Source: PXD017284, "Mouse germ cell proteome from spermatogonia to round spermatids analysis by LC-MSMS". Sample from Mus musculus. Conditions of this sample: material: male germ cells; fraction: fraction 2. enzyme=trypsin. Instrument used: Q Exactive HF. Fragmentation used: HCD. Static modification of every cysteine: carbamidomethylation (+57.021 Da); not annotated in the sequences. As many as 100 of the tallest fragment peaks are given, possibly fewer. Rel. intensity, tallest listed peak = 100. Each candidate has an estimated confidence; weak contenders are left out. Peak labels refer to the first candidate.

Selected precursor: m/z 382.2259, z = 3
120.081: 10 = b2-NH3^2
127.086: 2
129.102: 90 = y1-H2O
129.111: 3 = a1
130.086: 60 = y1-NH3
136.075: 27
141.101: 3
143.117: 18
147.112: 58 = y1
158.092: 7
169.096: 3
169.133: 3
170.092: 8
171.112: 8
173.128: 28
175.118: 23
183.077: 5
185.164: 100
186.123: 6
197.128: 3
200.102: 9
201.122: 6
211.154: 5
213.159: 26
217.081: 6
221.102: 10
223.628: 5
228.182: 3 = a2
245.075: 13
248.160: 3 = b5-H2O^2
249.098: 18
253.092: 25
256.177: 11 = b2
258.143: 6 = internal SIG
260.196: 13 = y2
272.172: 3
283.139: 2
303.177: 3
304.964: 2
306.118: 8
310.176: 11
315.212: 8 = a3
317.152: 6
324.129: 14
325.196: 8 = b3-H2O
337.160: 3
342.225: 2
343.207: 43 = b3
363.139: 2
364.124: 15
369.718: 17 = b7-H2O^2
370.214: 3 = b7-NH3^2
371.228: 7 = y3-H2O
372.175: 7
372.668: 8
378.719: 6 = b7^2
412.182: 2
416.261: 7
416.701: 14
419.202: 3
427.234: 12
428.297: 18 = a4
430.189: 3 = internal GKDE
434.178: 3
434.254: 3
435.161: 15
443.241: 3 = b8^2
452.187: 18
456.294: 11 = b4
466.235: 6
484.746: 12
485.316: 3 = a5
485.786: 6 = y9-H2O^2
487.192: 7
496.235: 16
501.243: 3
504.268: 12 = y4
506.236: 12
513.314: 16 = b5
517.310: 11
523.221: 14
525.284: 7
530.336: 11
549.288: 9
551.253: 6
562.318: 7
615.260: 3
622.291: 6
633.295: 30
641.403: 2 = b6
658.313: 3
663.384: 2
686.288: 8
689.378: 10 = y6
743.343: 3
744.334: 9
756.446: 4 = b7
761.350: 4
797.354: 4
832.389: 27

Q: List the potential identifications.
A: {"RVSIGKDELK": "99%"}
Likely interfering peptide: VLVAQHDAYK, charge 3, m/z 381.87; its peaks: b2 213.159, y2 310.176, y4 496.235, y5 633.295, y6 761.350, y7 832.389